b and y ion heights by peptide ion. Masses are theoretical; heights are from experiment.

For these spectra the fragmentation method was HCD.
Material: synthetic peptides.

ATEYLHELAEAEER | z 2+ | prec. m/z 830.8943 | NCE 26
173.092: 5% [b2] / 175.119: 12% [y1] / 302.135: 15% [b3] / 304.162: 26% [y2] / 433.204: 5% [y3] / 465.198: 25% [b4]
504.241: 19% [y4] / 542.257: 51% [y9^2] / 578.282: 16% [b5] / 579.277: 2% [b10^2] / 598.799: 18% [y10^2] / 633.284: 16% [y5]
680.331: 37% [y11^2] / 704.321: 37% [y6] / 715.341: 34% [b6] / 744.852: 28% [y12^2] / 795.376: 14% [y13^2] / 817.405: 47% [y7]
844.384: 30% [b7] / 946.448: 64% [y8] / 957.468: 20% [b8] / 1028.505: 12% [b9] / 1083.506: 100% [y9] / 1157.547: 12% [b10]
1196.591: 24% [y10] / 1228.584: 6% [b11] / 1357.627: 14% [b12] / 1359.654: 7% [y11] / 1486.670: 5% [b13] / 1488.697: 3% [y12]

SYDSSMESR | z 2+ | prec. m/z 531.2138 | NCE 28
175.119: 1% [y1] / 251.103: 25% [b2] / 262.151: 6% [y2] / 366.130: 13% [b3] / 391.194: 4% [y3] / 453.162: 2% [b4]
487.698: 2% [y8^2] / 522.234: 9% [y4] / 609.266: 15% [y5] / 696.298: 35% [y6] / 811.325: 100% [y7] / 974.388: 2% [y8]

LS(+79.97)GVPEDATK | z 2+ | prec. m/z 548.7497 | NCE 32
147.113: 9% [y1] / 248.160: 4% [y2] / 281.090: 4% [b2] / 319.198: 10% [y3] / 330.664: 16% [y6^2] / 338.111: 3% [b3]
434.225: 9% [y4] / 437.180: 2% [b4] / 563.267: 2% [y5] / 660.320: 100% [y6] / 759.388: 4% [y7] / 816.410: 9% [y8]
983.408: 3% [y9]

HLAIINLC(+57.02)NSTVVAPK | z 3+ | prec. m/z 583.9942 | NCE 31
147.113: 6% [y1] / 244.166: 44% [y2] / 251.150: 21% [b2] / 274.681: 5% [b5^2] / 315.203: 33% [y3] / 322.187: 18% [b3]
331.703: 7% [b6^2] / 388.245: 8% [b7^2] / 414.271: 14% [y4] / 435.271: 65% [b4] / 468.260: 1% [b8^2] / 488.250: 4% [y9^2]
513.340: 10% [y5] / 544.792: 2% [y10^2] / 548.355: 38% [b5] / 568.798: 3% [b10^2] / 601.814: 3% [y11^2] / 614.387: 16% [y6]
662.398: 100% [b6] / 701.419: 25% [y7] / 775.482: 32% [b7] / 815.462: 55% [y8] / 935.513: 6% [b8] / 975.493: 27% [y9]
1049.556: 2% [b9] / 1088.577: 4% [y10]

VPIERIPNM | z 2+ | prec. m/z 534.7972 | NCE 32
150.058: 9% [y1] / 197.128: 13% [b2] / 264.101: 4% [y2] / 361.154: 24% [y3] / 436.737: 1% [y7^2] / 439.255: 2% [b4]
460.272: 2% [b8^2] / 474.238: 2% [y4] / 485.263: 100% [y8^2] / 595.356: 8% [b5] / 630.339: 11% [y5] / 708.440: 6% [b6]
759.382: 67% [y6] / 872.466: 74% [y7] / 919.536: 3% [b8] / 969.519: 37% [y8]

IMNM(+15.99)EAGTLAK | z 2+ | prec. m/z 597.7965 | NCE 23
147.113: 10% [y1] / 218.150: 10% [y2] / 245.132: 43% [b2] / 331.234: 6% [y3] / 359.175: 10% [b3] / 418.713: 2% [y8^2]
432.282: 3% [y4] / 475.734: 100% [y9^2] / 489.303: 15% [y5] / 506.210: 7% [b4] / 541.254: 65% [y10^2] / 560.340: 16% [y6]
635.253: 6% [b5] / 689.383: 18% [y7] / 706.290: 4% [b6] / 763.311: 1% [b7] / 836.418: 16% [y8] / 864.359: 2% [b8]
950.461: 95% [y9] / 977.443: 3% [b9] / 1048.480: 3% [b10] / 1081.502: 13% [y10]

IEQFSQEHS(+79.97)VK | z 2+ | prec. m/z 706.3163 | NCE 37
147.113: 46% [y1] / 243.134: 100% [b2] / 246.181: 19% [y2] / 371.193: 70% [b3] / 413.180: 15% [y3] / 447.689: 6% [y7^2]
550.238: 11% [y4] / 679.281: 7% [y5] / 894.372: 38% [y7] / 1041.440: 29% [y8]

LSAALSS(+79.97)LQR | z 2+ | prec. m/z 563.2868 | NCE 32
175.119: 44% [y1] / 201.123: 99% [b2] / 272.160: 53% [b3] / 303.178: 30% [y2] / 343.198: 83% [b4] / 392.192: 28% [y6^2]
416.262: 32% [y3] / 427.710: 18% [y7^2] / 456.282: 7% [b5] / 463.229: 9% [y8^2] / 543.314: 9% [b6] / 583.260: 31% [y4]
670.292: 89% [y5] / 783.376: 100% [y6] / 854.413: 88% [y7] / 925.450: 92% [y8] / 1012.482: 81% [y9]

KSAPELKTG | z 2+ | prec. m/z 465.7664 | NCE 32
177.087: 100% [y2] / 216.134: 12% [b2] / 287.171: 34% [b3] / 305.182: 34% [y3] / 322.684: 22% [y6^2] / 418.266: 34% [y4]
428.250: 22% [b8^2] / 513.267: 25% [b5] / 626.351: 72% [b6] / 644.361: 87% [y6] / 715.398: 28% [y7] / 754.446: 81% [b7]
802.430: 34% [y8]